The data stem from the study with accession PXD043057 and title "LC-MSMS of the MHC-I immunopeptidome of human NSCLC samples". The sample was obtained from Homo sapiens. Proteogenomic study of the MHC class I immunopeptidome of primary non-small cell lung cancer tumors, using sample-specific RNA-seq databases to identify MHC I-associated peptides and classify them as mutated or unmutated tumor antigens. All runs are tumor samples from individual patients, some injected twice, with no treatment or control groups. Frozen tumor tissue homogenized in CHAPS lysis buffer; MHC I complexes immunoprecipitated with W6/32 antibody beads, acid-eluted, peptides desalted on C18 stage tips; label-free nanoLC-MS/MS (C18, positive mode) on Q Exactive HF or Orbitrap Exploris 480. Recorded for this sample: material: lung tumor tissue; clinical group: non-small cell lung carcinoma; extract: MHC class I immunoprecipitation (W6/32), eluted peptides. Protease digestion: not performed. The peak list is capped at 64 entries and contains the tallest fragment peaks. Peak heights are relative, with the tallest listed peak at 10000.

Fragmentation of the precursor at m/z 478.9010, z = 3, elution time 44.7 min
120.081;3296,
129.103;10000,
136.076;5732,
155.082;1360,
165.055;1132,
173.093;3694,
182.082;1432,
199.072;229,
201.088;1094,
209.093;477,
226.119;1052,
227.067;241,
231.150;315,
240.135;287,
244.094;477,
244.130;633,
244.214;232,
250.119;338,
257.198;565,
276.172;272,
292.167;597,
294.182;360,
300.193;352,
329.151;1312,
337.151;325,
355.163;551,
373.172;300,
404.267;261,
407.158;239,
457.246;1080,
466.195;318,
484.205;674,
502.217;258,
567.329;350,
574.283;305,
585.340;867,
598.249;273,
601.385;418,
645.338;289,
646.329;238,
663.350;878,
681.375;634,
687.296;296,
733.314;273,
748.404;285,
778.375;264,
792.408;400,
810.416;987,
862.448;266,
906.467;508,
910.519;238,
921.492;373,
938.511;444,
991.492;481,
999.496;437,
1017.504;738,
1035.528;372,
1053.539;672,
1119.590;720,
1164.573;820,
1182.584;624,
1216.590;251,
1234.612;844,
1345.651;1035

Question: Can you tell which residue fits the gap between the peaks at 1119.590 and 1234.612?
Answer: The observed gap, 115.022, agrees with the residue mass of aspartate (D), 115.027.

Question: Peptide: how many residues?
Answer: 11 residues long.

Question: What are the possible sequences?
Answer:
1. AEDKENYKKFY (prob. 0.99)

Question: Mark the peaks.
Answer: 120.081 = imm. F | 136.076 = imm. Y | 173.093 = a2 | 182.082 = y1 | 201.088 = b2 | 244.094 = int(EN) | 244.130 = int(DK) | 257.198 = int(KK) | 276.172 = int(KF) | 292.167 = int(YK) | 329.151 = y2 | 355.163 = int(EDK-H2O) | 373.172 = int(EDK) | 404.267 = int(KKF) | 407.158 = int(ENY) | 457.246 = y3 | 502.217 = int(EDKE) | 567.329 = y4-H2O | 585.340 = y4 | 687.296 = b6 | 748.404 = y5 | 862.448 = y6 | 991.492 = y7 | 1119.590 = y8 | 1234.612 = y9 | 1345.651 = y10-H2O

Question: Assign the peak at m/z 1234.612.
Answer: The peak at m/z 1234.612 is assigned to y9, which represents the last 9 residues (DKENYKKFY), charge 1+.

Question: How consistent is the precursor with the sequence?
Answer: The calculated m/z equals 478.9015; accordingly, the error equals -1.1 ppm.

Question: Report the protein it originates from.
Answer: Heat shock protein HSP 90-alpha (HSP90AA1, P07900), residues 428 to 438; number of other genes with the same peptide: 1.